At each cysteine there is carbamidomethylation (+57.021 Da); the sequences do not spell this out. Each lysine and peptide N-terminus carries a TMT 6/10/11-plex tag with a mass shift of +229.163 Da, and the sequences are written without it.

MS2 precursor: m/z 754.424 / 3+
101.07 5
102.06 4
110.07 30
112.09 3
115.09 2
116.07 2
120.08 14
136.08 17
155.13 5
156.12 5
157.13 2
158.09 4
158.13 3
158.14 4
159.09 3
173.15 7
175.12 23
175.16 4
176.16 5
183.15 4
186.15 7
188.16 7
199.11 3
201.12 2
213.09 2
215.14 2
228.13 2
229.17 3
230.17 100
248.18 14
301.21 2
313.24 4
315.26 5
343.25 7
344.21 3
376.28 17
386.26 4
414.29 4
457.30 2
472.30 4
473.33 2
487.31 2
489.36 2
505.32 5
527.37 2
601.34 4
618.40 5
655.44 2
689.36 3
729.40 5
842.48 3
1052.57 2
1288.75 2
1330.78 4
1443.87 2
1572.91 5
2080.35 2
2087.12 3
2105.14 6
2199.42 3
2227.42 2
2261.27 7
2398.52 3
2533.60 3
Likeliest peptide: LEEQLMKLEVQATDR
Chance of being right: 99%
Mods: only the fixed ones | Elemental formula: C92[13C]8H171N23[15N]2O31S | Cleavages seen: 10 of 14 | Species: Homo sapiens | Observed mass: 2260.250 Da
Annotated peaks: 230.17 (whole tag); 175.12 (y1+); 343.25 (b1+); 2261.27 (precursor+); 101.07 (imm Q); 1572.91 (b9+); 315.26 (a1+); 729.40 (b4+); 1330.78 (b7+); 102.06 (imm E); 472.30 (b2+); 158.09 (y1-NH3+); 601.34 (b3+); 112.09 (imm R-NH3); 842.48 (b5+); 689.36 (y6+); 1443.87 (b8+); 1288.75 (y9+)

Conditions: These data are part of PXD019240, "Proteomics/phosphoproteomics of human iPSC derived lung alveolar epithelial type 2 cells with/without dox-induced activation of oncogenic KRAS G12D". Sample source (organism): Homo sapiens. Sample conditions: strain: iPSC line with NKX2-1 GFP and SFTPC tdTomato reporters; material: iPSC-derived alveolar epithelial type 2 cells; genotype: doxycycline-inducible KRAS G12D in AAVS1; extract: whole proteome; tmt mix: doxycycline vs vehicle. The protein sample was treated with trypsin for digestion. Acquired on Q Exactive HF-X. Fragments with a clear isotope pattern were recalculated as singly charged ions.